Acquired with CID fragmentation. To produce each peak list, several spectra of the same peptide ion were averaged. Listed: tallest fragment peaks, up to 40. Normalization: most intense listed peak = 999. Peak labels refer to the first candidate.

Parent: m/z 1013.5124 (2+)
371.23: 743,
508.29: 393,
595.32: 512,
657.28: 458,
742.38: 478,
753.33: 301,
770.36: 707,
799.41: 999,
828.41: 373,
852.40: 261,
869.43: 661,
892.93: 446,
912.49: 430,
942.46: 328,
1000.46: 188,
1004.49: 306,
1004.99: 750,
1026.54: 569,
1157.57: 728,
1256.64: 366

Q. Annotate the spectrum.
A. y3 371.23, y4 508.29, y5 595.32, b7 657.28, b8-17 753.33, b8 770.36, y7 799.41, b9-17 852.40, b9 869.43, y16^2 892.93, y8 912.49, y17^2 942.46, b10 1000.46, precursor-18^2 1004.49, precursor-17^2 1004.99, y9 1026.54, y10 1157.57, y11 1256.64

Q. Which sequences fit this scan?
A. {"AAVEGNDLVMNLGFSHPVR": "99%"}

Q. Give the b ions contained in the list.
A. b7, b8, b9 and b10.